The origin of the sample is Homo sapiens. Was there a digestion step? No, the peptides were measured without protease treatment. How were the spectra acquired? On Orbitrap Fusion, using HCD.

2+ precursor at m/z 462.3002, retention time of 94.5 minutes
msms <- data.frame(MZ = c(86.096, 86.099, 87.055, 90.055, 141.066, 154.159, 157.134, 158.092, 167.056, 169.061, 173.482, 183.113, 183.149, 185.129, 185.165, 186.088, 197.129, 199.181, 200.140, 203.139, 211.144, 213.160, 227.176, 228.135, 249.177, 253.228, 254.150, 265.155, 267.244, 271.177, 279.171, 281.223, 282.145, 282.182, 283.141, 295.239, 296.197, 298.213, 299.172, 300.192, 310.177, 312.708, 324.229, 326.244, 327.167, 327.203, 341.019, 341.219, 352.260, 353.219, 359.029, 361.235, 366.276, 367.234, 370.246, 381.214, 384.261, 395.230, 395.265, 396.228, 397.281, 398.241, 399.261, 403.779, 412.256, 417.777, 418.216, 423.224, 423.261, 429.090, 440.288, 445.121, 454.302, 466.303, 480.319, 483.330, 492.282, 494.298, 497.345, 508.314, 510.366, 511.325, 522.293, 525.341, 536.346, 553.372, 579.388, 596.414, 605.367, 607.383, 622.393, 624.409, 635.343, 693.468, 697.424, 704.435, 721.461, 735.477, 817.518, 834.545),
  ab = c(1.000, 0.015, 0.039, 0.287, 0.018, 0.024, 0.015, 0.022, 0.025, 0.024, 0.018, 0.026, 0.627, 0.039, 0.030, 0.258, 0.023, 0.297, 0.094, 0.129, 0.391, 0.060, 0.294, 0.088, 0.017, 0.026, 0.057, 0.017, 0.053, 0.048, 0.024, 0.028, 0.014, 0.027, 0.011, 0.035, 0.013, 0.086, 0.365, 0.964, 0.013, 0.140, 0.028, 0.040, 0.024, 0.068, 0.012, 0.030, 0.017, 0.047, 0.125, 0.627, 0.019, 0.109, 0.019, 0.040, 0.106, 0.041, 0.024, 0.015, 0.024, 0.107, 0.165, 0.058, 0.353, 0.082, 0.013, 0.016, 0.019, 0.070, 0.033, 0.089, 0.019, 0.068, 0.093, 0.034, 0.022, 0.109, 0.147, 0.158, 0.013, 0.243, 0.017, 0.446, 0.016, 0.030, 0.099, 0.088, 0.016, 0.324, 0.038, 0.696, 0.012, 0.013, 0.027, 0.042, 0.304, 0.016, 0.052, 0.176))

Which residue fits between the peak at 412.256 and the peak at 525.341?
Gap of 113.085 observed, consistent with residue mass 113.084 for leucine or isoleucine (L/I).

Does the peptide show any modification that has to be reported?
No reportable modification.

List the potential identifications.
#1 LLANIVPIA [98%]

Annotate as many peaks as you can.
{"imm(L/I)": 86.096, "imm(N)": 87.055, "y1+": 90.055, "int(AN-CO)": 158.092, "int(PI-CO)": 183.149, "y2-H2O+": 185.129, "int(IV-CO)": 185.165, "int(AN)": 186.088, "int(VP)": 197.129, "a2+": 199.181, "int(NI-CO)": 200.140, "y2+": 203.139, "int(PI)": 211.144, "int(IV)": 213.160, "b2+": 227.176, "int(NI)": 228.135, "y3-H2O+": 282.182, "b3+": 298.213, "int(LAN)": 299.172, "y3+": 300.192, "int(NIV)": 327.203, "a4+": 384.261, "b4-NH3+": 395.230, "int(ANIV)": 398.241, "y4+": 399.261, "b4+": 412.256, "a5+": 497.345, "b5-NH3+": 508.314, "b5+": 525.341, "a6+": 596.414, "b6-NH3+": 607.383, "b6+": 624.409, "a7+": 693.468, "y7+": 697.424, "b7-NH3+": 704.435, "b7+": 721.461, "b8-NH3+": 817.518, "b8+": 834.545}